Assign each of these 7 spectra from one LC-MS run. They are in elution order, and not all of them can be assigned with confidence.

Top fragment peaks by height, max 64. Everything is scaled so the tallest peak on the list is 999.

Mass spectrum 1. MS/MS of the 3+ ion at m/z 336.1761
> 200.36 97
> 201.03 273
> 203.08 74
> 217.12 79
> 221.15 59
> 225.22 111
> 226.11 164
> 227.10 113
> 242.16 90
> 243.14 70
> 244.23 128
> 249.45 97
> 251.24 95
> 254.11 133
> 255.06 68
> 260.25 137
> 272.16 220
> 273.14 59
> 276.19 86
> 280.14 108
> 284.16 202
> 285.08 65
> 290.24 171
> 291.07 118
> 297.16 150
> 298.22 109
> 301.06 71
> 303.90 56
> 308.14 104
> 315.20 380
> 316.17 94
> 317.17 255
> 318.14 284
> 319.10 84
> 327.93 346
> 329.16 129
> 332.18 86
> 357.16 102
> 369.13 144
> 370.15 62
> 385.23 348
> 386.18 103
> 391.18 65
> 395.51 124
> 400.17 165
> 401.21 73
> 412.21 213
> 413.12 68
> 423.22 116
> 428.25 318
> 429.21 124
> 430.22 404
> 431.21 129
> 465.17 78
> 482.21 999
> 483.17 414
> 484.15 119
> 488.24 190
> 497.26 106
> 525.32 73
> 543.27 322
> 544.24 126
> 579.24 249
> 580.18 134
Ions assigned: none made
Match: unassigned

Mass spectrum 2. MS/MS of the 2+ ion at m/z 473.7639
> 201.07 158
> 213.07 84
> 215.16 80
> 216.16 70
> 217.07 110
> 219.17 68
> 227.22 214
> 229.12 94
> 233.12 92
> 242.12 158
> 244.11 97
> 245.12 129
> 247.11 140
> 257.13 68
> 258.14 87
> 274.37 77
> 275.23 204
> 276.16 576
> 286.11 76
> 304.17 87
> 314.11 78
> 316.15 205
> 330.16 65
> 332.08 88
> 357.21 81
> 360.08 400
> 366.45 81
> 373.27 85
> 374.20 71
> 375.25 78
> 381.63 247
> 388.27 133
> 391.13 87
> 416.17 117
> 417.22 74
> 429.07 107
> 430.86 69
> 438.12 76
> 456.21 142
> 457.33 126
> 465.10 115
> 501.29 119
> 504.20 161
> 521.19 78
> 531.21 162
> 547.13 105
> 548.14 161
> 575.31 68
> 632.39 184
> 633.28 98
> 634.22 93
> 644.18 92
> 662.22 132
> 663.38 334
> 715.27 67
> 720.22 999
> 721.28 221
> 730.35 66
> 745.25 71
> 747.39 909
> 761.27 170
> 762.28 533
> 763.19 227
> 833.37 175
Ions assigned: 276.16 is y2 +TR, 391.13 is y3 +D, 504.20 is y4 +L, 720.22 is y6 +SE, 833.37 is y7 +L, 227.22 is b2 +LL, 314.11 is b3 +S, 258.14 is y2-H2O, 286.11 is a3, 721.28 is y6 iso1
Match: LLSELDTR 0.95
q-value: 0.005
Residues whose order the peaks leave open: T7-R8

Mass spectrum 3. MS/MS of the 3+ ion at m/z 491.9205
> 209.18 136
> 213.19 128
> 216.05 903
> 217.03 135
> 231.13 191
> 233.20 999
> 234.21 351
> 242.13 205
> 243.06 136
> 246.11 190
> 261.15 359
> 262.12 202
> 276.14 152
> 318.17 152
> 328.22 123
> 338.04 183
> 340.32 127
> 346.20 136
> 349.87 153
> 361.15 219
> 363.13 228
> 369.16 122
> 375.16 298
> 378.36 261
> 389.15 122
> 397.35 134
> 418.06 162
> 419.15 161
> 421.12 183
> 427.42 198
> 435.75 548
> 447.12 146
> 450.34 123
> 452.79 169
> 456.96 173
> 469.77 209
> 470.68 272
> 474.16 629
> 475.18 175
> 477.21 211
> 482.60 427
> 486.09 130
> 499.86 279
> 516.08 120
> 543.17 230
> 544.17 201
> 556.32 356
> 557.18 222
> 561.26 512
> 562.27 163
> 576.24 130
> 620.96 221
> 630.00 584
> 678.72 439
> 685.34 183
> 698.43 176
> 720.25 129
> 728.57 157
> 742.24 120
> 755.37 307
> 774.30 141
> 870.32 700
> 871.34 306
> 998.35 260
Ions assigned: none made
Match: unknown

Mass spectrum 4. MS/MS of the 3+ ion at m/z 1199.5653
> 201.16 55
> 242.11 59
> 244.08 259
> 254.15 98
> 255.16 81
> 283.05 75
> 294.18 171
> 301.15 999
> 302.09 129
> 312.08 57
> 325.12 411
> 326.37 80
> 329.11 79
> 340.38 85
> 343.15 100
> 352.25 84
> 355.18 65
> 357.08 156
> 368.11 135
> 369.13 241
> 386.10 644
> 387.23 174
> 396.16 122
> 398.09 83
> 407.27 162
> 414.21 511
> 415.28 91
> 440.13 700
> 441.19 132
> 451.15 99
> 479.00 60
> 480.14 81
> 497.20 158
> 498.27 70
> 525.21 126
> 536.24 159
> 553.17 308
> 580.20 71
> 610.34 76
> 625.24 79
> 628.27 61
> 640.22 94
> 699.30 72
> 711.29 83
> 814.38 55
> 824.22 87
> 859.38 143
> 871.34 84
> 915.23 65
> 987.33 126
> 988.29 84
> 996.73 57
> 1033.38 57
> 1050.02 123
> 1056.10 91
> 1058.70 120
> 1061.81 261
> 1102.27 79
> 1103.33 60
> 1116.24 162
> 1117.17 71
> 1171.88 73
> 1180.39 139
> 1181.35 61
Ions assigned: none made
Match: no confident match

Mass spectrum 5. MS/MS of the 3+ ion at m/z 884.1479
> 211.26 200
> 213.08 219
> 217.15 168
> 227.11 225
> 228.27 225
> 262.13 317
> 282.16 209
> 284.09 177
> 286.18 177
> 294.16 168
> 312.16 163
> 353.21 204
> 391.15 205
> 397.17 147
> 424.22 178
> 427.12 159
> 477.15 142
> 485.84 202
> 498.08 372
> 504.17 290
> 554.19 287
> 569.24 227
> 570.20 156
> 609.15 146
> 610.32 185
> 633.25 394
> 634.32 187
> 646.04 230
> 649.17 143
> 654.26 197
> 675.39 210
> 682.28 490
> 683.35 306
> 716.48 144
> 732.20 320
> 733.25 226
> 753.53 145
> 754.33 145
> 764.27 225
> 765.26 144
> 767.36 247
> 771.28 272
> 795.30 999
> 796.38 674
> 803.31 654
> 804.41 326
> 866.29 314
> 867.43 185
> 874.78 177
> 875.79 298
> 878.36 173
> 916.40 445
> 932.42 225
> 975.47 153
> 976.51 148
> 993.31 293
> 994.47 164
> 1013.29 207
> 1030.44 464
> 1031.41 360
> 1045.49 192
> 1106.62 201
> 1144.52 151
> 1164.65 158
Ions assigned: none made
Match: no confident match

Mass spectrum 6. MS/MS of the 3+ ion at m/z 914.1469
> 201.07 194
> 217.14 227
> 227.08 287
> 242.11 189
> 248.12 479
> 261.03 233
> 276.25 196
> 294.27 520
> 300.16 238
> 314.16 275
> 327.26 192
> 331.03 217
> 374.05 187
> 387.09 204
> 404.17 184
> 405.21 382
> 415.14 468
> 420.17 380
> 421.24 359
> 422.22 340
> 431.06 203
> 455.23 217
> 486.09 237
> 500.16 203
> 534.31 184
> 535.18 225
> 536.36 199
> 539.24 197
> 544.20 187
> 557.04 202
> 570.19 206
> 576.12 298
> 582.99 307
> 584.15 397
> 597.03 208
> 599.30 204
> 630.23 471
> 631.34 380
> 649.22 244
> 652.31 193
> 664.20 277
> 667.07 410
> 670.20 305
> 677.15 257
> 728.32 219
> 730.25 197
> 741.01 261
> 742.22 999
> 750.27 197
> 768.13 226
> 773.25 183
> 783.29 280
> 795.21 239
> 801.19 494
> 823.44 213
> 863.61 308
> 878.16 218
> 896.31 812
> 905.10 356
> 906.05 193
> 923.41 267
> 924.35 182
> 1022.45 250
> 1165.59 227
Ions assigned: none made
Match: unassigned

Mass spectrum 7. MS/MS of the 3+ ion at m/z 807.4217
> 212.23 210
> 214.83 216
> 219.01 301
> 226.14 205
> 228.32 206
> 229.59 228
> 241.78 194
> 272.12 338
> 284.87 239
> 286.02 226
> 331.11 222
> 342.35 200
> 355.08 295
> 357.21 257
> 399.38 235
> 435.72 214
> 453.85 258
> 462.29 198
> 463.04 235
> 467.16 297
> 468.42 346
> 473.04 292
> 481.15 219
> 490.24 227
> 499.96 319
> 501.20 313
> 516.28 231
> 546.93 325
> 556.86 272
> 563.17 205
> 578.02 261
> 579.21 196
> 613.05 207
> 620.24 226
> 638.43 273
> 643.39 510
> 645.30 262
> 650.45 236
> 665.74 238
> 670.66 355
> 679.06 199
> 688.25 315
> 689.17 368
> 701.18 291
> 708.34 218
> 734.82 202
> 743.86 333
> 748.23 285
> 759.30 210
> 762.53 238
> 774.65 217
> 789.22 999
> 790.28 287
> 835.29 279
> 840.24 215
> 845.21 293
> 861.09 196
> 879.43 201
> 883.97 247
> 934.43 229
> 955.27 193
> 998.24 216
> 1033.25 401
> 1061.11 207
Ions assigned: none made
Match: unassigned

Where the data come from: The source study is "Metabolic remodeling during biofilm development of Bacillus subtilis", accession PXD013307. The material is from Bacillus subtilis subsp. subtilis NCIB 3610 = ATCC 6051 = DSM 10. Conditions of this sample: strain: NCIB 3610; material: pellicle biofilm cells; time: 32 h. Peptides were produced with trypsin as the protease. Peptides were fragmented with HCD. Fragment tolerance: 0.5 m/z.